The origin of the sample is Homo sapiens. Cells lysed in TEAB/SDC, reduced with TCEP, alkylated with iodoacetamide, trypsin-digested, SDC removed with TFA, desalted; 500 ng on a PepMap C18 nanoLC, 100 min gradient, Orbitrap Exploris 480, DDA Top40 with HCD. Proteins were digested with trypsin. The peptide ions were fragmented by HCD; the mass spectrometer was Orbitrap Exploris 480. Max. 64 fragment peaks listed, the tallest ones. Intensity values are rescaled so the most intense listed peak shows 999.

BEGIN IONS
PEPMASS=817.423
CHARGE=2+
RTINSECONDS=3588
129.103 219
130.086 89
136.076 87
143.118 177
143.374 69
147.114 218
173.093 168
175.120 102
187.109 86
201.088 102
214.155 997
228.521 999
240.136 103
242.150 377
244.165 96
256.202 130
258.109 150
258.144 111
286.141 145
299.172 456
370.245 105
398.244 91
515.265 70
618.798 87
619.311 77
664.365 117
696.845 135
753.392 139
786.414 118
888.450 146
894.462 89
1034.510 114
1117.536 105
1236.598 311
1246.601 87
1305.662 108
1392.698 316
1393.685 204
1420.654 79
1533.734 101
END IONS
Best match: [Carbamidomethyl]-ALGVSNFSHFQIEK (medium)
Neutral mass: 1632.831 Da
Matched peaks: y1-H2O = 129.103; y1-NH3 = 130.086; y1 = 147.114; internal-VS = 187.109; a2 = 214.155; b2 = 242.150; y2-H2O = 258.144; b3 = 299.172; a4 = 370.245; b4 = 398.244; y10++ = 618.798; y5 = 664.365; y12++ = 696.845; y13++ = 753.392; y7 = 888.450; b10 = 1117.536; y10 = 1236.598; y12 = 1392.698